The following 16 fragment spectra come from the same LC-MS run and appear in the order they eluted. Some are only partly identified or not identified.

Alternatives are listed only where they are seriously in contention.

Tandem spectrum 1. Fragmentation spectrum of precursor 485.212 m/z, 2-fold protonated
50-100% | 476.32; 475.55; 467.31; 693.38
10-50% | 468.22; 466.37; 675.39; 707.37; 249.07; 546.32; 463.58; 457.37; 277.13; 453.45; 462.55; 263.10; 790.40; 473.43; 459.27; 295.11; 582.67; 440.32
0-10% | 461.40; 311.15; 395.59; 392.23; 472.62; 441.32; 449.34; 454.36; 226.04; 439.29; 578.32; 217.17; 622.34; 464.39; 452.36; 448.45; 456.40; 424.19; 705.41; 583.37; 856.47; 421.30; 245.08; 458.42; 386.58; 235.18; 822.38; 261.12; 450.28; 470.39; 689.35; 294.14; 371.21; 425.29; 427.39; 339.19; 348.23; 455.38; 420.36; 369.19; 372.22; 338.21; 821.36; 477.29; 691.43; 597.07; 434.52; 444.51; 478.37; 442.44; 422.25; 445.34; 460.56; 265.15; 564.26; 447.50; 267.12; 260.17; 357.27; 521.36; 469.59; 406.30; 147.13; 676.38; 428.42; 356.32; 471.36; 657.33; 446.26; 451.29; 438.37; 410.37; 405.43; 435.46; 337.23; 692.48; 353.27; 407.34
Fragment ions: y1 = 147.13; a2 = 249.07; b2 = 277.13; y3 = 348.23; b3 = 406.30; y4-18 = 459.27; precursor-18^2 = 476.32; y5-18 = 546.32; y5 = 564.26; b5 = 622.34; y6-18 = 675.39; y6-18 iso1 = 676.38; y6 = 693.38; y7 = 822.38
Suggested sequence: FEESENSK
Confidence: 80%
Close rivals: none found

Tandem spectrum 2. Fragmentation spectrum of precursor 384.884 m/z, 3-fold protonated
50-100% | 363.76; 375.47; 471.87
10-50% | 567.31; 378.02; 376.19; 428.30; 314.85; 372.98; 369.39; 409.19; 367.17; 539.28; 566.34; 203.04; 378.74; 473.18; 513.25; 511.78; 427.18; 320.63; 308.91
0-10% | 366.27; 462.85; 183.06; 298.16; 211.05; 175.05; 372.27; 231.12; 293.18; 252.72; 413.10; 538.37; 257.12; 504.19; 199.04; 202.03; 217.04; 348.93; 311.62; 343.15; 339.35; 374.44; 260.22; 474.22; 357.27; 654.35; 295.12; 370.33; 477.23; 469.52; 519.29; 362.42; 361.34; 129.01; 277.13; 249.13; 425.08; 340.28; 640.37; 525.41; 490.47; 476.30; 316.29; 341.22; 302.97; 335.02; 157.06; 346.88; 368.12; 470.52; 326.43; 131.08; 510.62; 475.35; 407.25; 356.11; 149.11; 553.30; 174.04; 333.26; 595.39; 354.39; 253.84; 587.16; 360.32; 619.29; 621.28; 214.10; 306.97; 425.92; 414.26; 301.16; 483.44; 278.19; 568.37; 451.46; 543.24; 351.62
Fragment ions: none made
Suggested sequence: no peptide assigned

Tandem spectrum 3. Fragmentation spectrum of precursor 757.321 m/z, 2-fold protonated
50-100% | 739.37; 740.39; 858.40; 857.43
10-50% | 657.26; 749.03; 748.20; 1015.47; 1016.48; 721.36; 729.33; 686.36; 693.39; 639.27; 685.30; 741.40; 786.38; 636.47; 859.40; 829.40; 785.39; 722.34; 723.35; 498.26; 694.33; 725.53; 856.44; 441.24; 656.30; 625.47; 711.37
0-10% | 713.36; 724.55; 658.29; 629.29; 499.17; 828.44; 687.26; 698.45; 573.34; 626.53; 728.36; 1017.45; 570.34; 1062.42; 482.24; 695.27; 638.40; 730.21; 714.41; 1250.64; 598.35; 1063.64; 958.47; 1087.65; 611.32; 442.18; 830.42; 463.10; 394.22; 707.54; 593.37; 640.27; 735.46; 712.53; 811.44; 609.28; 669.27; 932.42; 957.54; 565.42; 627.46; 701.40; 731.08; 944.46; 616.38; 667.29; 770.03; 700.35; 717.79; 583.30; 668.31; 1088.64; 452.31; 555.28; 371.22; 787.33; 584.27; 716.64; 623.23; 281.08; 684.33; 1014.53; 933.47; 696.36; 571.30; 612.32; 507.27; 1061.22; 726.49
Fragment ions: none made
Suggested sequence: no confident match

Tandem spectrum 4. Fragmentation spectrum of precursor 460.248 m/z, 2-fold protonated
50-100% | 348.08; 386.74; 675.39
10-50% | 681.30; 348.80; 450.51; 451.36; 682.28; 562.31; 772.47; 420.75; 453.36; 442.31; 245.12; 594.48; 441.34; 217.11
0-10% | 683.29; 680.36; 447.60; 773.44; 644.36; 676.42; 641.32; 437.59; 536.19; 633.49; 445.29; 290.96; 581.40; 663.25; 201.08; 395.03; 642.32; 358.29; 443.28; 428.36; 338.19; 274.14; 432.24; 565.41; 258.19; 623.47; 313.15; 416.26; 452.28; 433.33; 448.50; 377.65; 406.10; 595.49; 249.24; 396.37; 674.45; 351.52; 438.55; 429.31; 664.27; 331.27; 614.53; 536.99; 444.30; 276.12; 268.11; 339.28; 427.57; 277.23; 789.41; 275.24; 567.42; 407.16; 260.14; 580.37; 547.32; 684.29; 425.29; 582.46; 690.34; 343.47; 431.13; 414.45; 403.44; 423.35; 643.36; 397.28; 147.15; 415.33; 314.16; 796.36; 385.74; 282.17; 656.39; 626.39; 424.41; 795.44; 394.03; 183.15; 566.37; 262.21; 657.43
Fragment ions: y1 = 147.15; a2 = 217.11; b2 = 245.12; y2-18 = 258.19; y2 = 276.12; b3 = 358.29; y7^2 = 386.74; b4-18 = 441.34; y5 = 562.31; b6-18 = 626.39; b6 = 644.36; y6 = 675.39; y6 iso1 = 676.42; y7 = 772.47
Suggested sequence: FPITNAEK
Confidence: 65%
Close rivals: none found

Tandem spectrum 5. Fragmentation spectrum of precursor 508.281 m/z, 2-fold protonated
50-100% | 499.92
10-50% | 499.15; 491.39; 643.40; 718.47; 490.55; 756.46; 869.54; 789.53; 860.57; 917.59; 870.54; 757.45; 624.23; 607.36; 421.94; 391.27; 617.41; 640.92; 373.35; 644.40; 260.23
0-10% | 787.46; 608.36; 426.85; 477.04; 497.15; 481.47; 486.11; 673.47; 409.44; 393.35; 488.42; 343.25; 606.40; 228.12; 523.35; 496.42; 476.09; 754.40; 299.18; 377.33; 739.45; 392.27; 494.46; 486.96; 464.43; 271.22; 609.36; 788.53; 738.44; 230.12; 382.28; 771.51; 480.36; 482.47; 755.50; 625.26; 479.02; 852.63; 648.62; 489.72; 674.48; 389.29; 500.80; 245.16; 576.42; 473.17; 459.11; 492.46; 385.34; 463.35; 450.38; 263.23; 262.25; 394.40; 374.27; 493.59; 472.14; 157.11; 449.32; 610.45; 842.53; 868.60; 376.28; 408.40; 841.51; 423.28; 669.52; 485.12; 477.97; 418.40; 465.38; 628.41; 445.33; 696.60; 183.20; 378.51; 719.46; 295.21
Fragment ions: y2 = 260.23; b3 = 343.25; y3 = 373.35; y3 iso1 = 374.27; y4 = 488.42; precursor-18^2 = 499.15; b6 = 643.40; b6 iso1 = 644.40; y6 = 673.47; y6 iso1 = 674.48; b7-18 = 738.44; b7-17 = 739.45; b7 = 756.46; b7 iso1 = 757.45; y7-17 = 771.51; y8-17 = 842.53; b8 = 869.54; b8 iso1 = 870.54
Suggested sequence: RADANDIIK
Confidence: 70%
Close rivals: none found

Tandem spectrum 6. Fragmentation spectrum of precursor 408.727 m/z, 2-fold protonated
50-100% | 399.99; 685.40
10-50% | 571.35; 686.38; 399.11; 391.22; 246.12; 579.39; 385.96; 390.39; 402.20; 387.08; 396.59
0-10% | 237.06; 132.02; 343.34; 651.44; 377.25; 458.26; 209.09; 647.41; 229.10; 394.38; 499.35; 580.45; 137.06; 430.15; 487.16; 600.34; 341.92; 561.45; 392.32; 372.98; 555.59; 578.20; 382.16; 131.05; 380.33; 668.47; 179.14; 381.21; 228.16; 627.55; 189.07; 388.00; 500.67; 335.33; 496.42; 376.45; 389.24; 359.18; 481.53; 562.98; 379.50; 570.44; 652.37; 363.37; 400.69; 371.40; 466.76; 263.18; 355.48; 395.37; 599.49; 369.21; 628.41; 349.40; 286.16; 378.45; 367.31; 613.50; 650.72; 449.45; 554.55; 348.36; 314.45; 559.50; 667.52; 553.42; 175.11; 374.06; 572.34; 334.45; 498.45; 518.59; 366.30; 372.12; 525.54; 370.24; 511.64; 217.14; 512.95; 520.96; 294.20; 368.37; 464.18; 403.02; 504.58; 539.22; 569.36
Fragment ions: y1 = 132.02; y2 = 246.12; b6^2 = 343.34; b3-18 = 369.21; precursor-18^2 = 399.99; b4 = 458.26; b5 = 571.35; b5 iso1 = 572.34; b6 = 685.40; b6 iso1 = 686.38
Suggested sequence: KEEALNL
Confidence: 75%
Close rivals: none found

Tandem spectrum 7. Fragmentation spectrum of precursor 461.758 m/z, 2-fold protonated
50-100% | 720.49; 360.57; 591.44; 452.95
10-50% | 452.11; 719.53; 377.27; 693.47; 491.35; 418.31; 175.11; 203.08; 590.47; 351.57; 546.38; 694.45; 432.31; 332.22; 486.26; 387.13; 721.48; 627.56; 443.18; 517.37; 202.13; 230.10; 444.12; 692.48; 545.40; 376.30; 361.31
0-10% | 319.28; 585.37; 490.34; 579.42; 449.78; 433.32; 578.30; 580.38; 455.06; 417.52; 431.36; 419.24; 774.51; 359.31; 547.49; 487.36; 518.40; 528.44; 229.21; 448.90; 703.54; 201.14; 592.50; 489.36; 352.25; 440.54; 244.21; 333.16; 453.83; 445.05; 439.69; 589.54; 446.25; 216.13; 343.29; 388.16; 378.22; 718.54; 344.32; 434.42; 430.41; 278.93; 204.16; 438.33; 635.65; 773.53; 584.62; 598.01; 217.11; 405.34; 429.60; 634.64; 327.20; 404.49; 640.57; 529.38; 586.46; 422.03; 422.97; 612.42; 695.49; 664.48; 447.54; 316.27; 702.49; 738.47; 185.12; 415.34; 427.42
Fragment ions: y1 = 175.11; a2 = 202.13; b2 = 230.10; y3 = 376.30; b3 = 377.27; b3 iso1 = 378.22; precursor-18^2 = 452.95; b4 = 490.34; y5 = 546.38; y6 = 693.47; y6 iso1 = 694.45
Suggested sequence: TKFLGSNR
Confidence: 80%
Close rivals: none found

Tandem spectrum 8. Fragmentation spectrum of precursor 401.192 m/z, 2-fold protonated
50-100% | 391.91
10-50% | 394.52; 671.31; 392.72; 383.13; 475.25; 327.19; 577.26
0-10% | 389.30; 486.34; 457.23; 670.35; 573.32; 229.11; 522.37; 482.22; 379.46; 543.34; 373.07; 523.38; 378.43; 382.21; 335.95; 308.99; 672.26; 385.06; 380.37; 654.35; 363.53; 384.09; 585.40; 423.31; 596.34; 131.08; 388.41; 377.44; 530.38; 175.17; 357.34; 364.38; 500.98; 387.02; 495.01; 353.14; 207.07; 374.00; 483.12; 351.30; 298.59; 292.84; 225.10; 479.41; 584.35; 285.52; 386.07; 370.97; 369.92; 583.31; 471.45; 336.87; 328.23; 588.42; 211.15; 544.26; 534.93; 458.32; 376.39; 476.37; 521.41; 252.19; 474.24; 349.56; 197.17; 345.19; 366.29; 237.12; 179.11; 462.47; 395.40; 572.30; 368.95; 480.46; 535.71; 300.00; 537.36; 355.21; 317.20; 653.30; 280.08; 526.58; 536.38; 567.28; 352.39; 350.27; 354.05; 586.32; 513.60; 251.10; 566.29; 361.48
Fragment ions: none made
Suggested sequence: not identified

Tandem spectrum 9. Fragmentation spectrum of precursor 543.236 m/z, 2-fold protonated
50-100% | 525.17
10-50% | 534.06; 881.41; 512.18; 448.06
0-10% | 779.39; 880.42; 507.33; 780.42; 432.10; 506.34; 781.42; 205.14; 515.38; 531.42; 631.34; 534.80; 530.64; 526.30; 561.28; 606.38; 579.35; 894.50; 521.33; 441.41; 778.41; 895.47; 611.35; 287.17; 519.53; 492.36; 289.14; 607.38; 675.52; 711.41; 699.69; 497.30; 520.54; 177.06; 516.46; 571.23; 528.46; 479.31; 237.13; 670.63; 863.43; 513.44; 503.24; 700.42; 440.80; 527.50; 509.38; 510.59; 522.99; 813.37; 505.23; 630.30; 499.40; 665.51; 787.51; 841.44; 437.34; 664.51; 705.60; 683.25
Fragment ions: none made
Suggested sequence: no confident match

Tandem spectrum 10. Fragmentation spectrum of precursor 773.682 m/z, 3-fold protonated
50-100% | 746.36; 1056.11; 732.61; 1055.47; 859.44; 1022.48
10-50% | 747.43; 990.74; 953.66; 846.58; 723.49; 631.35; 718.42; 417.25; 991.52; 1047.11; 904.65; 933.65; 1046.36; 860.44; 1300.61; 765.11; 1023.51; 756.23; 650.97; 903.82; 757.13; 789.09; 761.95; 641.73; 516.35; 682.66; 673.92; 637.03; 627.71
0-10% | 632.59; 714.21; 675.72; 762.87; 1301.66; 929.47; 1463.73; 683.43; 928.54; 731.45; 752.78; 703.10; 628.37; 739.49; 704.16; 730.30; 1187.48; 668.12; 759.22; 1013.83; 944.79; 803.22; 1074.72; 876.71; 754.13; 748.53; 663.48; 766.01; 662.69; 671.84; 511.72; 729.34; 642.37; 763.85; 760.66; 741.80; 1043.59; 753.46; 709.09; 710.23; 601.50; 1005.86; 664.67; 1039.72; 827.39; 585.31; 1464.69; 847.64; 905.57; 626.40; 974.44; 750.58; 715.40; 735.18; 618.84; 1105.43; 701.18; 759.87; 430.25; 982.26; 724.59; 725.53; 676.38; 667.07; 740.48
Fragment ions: none made
Suggested sequence: unassigned

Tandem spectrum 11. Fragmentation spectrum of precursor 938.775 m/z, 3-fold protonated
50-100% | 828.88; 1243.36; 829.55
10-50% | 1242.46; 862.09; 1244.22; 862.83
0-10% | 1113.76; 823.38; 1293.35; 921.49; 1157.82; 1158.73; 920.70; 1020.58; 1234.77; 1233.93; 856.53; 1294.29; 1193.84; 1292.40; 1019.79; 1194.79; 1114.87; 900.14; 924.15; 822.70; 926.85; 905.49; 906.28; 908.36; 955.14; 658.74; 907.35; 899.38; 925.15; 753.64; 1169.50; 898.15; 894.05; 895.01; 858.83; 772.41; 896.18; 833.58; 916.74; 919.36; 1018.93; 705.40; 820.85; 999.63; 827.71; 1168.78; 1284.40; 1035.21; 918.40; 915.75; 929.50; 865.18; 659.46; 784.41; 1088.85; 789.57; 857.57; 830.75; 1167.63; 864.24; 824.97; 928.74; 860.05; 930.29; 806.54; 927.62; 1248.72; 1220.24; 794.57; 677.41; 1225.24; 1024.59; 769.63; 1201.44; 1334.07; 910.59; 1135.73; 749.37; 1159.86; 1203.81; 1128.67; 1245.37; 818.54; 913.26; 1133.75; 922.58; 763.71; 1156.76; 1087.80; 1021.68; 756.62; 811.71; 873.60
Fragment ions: none made
Suggested sequence: not identified

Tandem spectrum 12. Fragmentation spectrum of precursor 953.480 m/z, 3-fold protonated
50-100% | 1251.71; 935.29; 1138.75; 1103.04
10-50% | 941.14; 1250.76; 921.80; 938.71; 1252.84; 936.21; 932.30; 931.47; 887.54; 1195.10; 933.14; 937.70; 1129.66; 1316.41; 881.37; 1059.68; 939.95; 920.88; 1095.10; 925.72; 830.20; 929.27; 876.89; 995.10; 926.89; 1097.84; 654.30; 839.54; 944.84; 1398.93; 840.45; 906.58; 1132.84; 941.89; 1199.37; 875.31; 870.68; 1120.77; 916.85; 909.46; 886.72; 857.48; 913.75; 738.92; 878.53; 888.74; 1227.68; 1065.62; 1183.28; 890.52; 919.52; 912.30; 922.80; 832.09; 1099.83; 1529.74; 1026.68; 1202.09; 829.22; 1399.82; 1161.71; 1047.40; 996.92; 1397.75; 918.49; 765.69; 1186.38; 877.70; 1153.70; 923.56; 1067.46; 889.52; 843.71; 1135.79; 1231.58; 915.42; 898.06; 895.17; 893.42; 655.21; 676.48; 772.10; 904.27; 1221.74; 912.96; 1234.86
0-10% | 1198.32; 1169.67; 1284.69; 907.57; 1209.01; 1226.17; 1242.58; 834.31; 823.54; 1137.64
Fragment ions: b6 = 654.30; y13^2 = 738.92; y15^2 = 832.09; y16^2 = 881.37; y18^2 = 995.10; y19^2 = 1059.68; y20^2 = 1103.04; y21^2 = 1138.75; y22^2 = 1195.10; y23^2 = 1251.71; y24^2 = 1316.41
Suggested sequence: NIELIASENIVSVPVM[+15.9949]ETM[+15.9949]GSHLTNK
Confidence: 90%
Close rivals: none found
Mods: oxidation on M16 and oxidation on M19
Chemical formula: C121H204N32O43S2
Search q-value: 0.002
Protein: Serine hydroxymethyltransferase (glyA, Q183G0)

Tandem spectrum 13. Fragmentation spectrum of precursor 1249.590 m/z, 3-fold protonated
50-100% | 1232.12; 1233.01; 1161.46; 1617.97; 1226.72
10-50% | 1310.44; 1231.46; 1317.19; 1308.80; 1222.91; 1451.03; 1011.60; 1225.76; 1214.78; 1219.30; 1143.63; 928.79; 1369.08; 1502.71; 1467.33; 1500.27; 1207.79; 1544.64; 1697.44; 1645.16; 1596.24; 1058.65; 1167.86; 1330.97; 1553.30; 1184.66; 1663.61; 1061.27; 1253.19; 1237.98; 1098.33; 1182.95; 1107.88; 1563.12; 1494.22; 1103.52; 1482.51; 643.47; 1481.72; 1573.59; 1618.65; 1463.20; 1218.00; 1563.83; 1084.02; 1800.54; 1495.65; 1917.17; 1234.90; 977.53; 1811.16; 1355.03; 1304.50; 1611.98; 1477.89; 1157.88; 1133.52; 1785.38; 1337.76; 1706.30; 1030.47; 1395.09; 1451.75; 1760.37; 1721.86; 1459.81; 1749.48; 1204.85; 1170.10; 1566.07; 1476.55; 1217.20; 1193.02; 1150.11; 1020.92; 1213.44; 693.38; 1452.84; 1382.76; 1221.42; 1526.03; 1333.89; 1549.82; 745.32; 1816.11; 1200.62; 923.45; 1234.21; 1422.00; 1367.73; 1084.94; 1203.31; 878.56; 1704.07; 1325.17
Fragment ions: none made
Suggested sequence: unassigned

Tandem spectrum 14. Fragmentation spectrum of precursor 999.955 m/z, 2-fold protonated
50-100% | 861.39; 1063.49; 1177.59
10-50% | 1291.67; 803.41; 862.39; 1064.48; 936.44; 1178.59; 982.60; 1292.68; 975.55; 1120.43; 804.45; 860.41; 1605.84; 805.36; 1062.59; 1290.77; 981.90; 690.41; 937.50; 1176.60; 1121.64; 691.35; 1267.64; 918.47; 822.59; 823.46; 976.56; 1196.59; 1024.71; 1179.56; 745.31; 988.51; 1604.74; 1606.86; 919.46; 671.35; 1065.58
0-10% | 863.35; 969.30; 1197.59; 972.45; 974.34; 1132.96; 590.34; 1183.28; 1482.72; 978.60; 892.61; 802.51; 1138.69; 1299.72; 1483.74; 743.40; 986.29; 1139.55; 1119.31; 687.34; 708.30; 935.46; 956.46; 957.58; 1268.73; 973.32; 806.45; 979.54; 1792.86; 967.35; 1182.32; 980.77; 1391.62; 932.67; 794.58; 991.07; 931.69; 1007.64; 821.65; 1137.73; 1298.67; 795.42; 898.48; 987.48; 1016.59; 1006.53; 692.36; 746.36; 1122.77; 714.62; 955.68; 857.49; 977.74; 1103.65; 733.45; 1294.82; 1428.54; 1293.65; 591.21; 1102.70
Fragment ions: none made
Suggested sequence: no peptide assigned

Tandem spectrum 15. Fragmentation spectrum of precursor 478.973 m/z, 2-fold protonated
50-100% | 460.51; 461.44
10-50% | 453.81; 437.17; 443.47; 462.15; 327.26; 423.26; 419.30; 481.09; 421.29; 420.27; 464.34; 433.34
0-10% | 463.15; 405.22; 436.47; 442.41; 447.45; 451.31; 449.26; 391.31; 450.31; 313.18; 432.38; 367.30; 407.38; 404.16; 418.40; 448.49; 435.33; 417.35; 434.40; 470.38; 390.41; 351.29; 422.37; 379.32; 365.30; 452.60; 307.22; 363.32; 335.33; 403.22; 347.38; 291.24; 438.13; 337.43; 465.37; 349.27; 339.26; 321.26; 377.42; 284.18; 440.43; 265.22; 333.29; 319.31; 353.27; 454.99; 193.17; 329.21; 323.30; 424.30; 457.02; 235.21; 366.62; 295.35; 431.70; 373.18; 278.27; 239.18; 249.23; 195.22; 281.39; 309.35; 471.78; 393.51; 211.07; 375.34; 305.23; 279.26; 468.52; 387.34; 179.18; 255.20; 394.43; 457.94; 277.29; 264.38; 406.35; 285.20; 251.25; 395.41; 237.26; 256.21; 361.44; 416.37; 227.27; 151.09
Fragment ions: none made
Suggested sequence: not identified

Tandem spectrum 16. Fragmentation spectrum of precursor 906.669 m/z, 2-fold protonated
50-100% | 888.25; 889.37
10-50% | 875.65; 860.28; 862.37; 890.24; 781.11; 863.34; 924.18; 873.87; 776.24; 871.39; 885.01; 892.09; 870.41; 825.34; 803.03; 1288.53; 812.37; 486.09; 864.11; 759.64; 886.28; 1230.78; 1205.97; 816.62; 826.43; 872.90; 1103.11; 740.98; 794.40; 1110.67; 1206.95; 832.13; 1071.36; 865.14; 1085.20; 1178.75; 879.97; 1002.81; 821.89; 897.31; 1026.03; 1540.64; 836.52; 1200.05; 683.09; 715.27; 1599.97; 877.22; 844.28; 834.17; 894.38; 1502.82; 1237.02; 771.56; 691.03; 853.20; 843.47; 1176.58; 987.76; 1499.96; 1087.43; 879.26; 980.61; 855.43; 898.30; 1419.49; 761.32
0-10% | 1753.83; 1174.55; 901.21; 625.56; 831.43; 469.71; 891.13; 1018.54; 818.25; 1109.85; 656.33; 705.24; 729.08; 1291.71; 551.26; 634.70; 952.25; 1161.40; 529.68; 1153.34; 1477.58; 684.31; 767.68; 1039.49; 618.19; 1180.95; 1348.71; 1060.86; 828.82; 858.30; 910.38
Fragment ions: none made
Suggested sequence: unidentified

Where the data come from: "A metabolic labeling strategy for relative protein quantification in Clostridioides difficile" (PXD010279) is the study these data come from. Derived from Clostridioides difficile 630. Protein cleavage by trypsin. Tandem mass spectra were obtained on LTQ Orbitrap Velos by means of CID fragmentation. MS2 resolution: low (0.5 m/z tolerance).